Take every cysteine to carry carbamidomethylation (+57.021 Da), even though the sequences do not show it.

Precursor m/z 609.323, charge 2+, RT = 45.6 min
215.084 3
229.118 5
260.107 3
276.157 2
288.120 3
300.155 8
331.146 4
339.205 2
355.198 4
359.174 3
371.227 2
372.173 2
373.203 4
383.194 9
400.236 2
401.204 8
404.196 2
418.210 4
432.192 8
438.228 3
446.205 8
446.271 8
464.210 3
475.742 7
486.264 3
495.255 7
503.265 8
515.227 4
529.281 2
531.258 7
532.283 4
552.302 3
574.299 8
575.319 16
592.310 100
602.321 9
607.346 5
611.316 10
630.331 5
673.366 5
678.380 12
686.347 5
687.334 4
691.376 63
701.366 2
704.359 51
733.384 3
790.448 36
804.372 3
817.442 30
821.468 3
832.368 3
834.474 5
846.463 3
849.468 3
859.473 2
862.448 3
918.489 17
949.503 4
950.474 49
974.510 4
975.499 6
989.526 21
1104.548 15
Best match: IDATIEESLAR
Reliability: 0.99
Other possibilities: none close
Mods: none; Calculated mass: 1216.6299 Da; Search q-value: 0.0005; Neutral mass: 1216.631 Da; Residues the ladder does not order: S8-R11
Matched peaks:
215.084 3 unassigned
229.118 5 b2
260.107 3 unassigned
276.157 2 unassigned
288.120 3 DAT internal
300.155 8 b3
331.146 4 unassigned
339.205 2 unassigned
355.198 4 unassigned
359.174 3 unassigned
371.227 2 unassigned
372.173 2 unassigned
373.203 4 unassigned
383.194 9 b4-H2O
400.236 2 unassigned
401.204 8 b4
404.196 2 unassigned
418.210 4 unassigned
432.192 8 unassigned
438.228 3 unassigned
446.205 8 unassigned
446.271 8 y4
464.210 3 unassigned
475.742 7 unassigned
486.264 3 y9-H2O^2+
495.255 7 unassigned
503.265 8 unassigned
515.227 4 unassigned
529.281 2 unassigned
531.258 7 unassigned
532.283 4 unassigned
552.302 3 unassigned
574.299 8 unassigned
575.319 16 y5
592.310 100 unassigned
602.321 9 unassigned
607.346 5 unassigned
611.316 10 unassigned
630.331 5 unassigned
673.366 5 unassigned
678.380 12 unassigned
686.347 5 y6-H2O
687.334 4 y6-NH3
691.376 63 unassigned
701.366 2 unassigned
704.359 51 y6
733.384 3 unassigned
790.448 36 unassigned
804.372 3 unassigned
817.442 30 y7
821.468 3 unassigned
832.368 3 unassigned
834.474 5 unassigned
846.463 3 unassigned
849.468 3 unassigned
859.473 2 unassigned
862.448 3 unassigned
918.489 17 y8
949.503 4 unassigned
950.474 49 unassigned
974.510 4 unassigned
975.499 6 unassigned
989.526 21 y9
1104.548 15 y10

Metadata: Organism(s): Adineta vaga. Protein digestion was performed with trypsin. Spectrometer: timsTOF Pro.